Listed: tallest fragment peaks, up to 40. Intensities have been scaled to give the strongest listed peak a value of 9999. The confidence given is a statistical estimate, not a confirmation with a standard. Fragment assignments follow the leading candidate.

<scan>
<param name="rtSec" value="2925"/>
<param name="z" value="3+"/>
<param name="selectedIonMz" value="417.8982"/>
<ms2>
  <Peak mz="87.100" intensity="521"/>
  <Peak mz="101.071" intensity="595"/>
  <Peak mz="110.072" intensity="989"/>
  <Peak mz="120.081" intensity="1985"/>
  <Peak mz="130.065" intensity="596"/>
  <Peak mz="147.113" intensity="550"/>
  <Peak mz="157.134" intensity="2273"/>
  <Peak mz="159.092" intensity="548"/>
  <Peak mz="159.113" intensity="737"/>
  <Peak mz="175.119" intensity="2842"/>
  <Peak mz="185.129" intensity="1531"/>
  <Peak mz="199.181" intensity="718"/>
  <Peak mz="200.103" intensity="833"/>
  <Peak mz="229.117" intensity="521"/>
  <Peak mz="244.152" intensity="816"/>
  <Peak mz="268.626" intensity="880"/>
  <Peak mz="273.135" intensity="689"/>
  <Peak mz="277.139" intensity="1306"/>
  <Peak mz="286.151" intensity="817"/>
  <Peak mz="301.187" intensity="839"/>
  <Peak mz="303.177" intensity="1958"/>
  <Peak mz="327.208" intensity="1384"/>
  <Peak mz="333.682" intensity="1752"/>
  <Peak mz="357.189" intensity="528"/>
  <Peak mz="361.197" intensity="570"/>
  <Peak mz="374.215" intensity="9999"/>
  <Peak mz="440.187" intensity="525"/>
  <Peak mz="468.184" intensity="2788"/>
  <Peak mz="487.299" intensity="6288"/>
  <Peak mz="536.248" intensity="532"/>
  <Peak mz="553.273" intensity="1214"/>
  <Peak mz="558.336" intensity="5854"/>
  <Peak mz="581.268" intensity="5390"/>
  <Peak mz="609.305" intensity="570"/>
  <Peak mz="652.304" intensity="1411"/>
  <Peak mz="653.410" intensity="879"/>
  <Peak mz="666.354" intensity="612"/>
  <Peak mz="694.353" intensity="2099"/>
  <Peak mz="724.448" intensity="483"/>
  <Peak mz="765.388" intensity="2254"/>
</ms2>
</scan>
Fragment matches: immonium Q 101.071, immonium H 110.072, AL-CO internal 157.134, y1+ 175.119, AL internal 185.129, AQ internal 200.103, y4++ 244.152, y2-NH3+ 286.151, y2+ 303.177, y3-NH3+ 357.189, y3+ 374.215, a5+ 440.187, b5+ 468.184, y4+ 487.299, a6+ 553.273, y5+ 558.336, b6+ 581.268, a7+ 666.354, b7+ 694.353, b8+ 765.388
Proposed peptide: GSDHALIALAQR
Est. probability: 0.99
Competing matches: none
Mods: none
Theoretical neutral mass: 1250.6731 Da
Precursor error: -0.3 ppm
Bond coverage: 7 of 11
Residues whose order the peaks leave open: G1-A5

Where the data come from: The sample was prepared from Methylocystis hydrogenophila. Sample conditions: strain: SC2; material: cells. The digestion used trypsin. Mass spectrometer: Q Exactive.